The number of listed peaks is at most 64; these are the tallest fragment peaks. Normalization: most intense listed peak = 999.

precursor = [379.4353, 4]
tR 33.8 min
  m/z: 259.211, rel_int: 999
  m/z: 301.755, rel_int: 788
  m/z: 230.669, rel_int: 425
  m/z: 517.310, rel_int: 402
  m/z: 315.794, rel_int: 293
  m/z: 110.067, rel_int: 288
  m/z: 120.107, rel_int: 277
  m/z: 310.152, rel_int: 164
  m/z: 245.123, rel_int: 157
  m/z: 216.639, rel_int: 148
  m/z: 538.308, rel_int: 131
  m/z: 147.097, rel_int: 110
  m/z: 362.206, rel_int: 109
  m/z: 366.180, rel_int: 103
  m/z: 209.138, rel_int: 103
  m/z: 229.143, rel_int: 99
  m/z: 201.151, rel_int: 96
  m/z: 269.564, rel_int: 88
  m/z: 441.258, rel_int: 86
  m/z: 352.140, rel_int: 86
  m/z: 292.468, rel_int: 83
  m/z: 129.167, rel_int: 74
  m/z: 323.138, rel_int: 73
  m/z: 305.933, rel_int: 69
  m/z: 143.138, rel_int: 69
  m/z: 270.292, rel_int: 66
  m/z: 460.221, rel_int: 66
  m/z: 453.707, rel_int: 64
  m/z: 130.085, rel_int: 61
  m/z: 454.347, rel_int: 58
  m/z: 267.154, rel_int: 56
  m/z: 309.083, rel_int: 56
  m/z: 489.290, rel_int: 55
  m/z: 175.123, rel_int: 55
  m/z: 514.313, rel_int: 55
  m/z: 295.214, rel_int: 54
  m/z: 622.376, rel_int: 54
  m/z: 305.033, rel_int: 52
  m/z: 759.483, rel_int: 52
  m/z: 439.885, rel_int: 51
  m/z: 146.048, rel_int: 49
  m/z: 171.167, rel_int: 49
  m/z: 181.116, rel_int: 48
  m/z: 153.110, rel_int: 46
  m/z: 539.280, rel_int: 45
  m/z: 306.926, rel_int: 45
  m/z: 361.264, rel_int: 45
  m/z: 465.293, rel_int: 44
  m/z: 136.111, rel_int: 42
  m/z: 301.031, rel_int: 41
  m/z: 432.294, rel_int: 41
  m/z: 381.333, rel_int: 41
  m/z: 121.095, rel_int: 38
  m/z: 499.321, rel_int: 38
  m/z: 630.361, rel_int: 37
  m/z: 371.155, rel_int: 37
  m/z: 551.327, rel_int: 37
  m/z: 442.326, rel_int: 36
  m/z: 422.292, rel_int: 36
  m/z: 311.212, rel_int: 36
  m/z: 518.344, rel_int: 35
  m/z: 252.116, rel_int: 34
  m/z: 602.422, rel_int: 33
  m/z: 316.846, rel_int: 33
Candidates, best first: {"HAGGHGIEFAPMYK": 0.60}
Marked peaks: 453.707 is b9++; 130.085 is y1-NH3

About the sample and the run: Experimental condition: run type: standard. Fragmented using HCD. Sample: chemically synthesised peptides.